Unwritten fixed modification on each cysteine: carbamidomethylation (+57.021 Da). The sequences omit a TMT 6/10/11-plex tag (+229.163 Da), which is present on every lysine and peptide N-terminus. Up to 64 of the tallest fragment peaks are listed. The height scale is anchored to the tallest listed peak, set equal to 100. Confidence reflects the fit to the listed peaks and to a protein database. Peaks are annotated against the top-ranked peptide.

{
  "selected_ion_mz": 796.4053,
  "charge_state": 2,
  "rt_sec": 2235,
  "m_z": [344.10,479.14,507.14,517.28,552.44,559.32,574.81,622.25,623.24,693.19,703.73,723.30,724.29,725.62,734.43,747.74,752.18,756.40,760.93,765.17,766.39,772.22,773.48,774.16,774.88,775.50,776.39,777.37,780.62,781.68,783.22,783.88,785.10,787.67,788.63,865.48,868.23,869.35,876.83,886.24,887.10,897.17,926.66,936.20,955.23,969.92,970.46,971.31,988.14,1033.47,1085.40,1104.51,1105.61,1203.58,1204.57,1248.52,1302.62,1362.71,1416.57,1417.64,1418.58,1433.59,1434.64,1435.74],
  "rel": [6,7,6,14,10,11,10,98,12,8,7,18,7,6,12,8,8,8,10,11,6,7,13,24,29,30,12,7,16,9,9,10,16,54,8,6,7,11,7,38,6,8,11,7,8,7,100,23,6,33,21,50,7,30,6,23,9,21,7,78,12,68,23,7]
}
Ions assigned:
| m/z | ion |
|---|---|
| 344.10 | b1 |
| 479.14 | a2 |
| 507.14 | b2 |
| 559.32 | y5 |
| 622.25 | b3 |
| 623.24 | b3 13C |
| 723.30 | b4 |
| 724.29 | b4 13C |
| 787.67 | precursor-H2O++ |
| 868.23 | b5-H2O |
| 869.35 | y7 or b5-NH3 |
| 886.24 | b5 |
| 887.10 | b5 13C |
| 970.46 | y8 |
| 971.31 | y8 13C |
| 1033.47 | b6 |
| 1085.40 | y9 |
| 1104.51 | b7 |
| 1105.61 | b7 13C |
| 1203.58 | b8 |
| 1204.57 | b8 13C |
| 1248.52 | y10 |
| 1302.62 | b9 |
| 1417.64 | b10 |
| 1418.58 | b10 13C |
Sequences that fit: {"NYDTYFAVVDR": 0.99}
Mods: only the fixed ones
Molecular formula: C70[13C]4H107N16[15N]O22
Calculated monoisotopic mass: 1590.7881 Da
Error: +5.0 ppm
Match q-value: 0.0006
Protein's organism: Escherichia coli
Measured neutral mass: 1590.796 Da
Order not fixed by the main ion series: none

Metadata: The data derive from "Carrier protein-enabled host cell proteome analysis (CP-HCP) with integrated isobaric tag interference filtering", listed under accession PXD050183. The sample was taken from Escherichia coli. Recorded for this sample: strain: DH5-alpha; material: cell lysate digest; medium: LB broth. Proteins were digested with trypsin. Tandem mass spectra were obtained on Orbitrap Fusion by means of CID fragmentation. Fragment m/z values are accurate only to about 0.5.